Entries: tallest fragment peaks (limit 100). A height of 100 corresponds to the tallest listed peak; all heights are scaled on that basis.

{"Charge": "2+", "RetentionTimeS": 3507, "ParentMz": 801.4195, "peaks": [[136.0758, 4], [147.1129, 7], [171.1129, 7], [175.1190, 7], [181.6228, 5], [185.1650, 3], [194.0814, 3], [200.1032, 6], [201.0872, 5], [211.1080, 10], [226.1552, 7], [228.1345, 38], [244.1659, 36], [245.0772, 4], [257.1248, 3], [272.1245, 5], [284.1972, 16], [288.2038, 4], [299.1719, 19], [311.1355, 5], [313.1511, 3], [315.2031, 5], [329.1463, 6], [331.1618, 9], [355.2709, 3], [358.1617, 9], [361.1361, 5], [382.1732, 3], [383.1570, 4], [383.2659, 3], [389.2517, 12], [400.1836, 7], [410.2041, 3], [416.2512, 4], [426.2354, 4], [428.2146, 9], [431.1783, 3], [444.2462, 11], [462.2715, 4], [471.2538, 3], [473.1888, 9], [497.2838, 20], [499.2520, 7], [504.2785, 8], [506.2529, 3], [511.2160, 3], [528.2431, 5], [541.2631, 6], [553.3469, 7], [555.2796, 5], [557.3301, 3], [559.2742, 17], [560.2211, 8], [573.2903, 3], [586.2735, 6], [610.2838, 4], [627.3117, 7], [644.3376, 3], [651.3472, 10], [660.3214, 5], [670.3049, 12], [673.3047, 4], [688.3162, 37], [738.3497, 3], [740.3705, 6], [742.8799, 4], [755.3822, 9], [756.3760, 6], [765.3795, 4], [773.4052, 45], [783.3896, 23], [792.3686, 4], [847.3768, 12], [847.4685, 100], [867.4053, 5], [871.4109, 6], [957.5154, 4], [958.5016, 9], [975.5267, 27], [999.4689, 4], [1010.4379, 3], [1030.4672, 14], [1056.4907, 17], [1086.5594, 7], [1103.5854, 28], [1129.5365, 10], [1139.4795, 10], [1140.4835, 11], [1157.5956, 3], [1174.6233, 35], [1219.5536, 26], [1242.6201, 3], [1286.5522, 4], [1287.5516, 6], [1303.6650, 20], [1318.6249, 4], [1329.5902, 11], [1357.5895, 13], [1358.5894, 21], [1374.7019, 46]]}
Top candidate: VQAEAQQPVFDTLR
Estimated probability: 99%
Chemical formula: C70H112N20O23; Theoretical neutral mass: 1600.8209 Da; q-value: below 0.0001; Organism: Cricetulus griseus; Precursor neutral mass: 1600.824 Da; Order not shown by the fragments: V1-Q2, P8-V9
Labelled peaks: y1 175.1190, internal QA 200.1032, internal AE 201.0872, b2-17 211.1080, b2 228.1345, internal QQ 257.1248, internal AEA 272.1245, y2 288.2038, b3 299.1719, internal QAE-18 311.1355, internal QAE 329.1463, y3 389.2517, internal QAEA 400.1836, b4-18 410.2041, b4 428.2146, a5 471.2538, b5 499.2520, y4 504.2785, b6-17 610.2838, b6 627.3117, y5 651.3472, b7-17 738.3497, y13-18^2+ 742.8799, y7 847.4685, y8-18 957.5154, y8-17 958.5016, y8 975.5267, y9-17 1086.5594, y9 1103.5854, y10-17 1157.5956, y10 1174.6233, y11 1303.6650, y12 1374.7019
Further peaks fit a co-eluting peptide: VALVYGQMNEPPGAR [z=2] - b2 171.1129, b3 284.1972, b4 383.2659, y5 497.2838, y7 740.3705, y8 871.4109, y9 999.4689, y10 1056.4907, y11 1219.5536, y12 1318.6249

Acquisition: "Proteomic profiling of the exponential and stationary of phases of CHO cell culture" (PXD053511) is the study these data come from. Biological source: Cricetulus griseus. Experimental condition: strain: CHO-K1GS (non-antibody producing); material: cell pellet; medium: CD FortiCHO with 4 mM L-glutamine; treatment: cycloheximide before harvest; dose: 100 µg/ml for 5 min; time: 96 h (exponential phase). The protein sample was treated with trypsin for digestion. The peptide ions were fragmented by HCD; the mass spectrometer was Orbitrap Eclipse.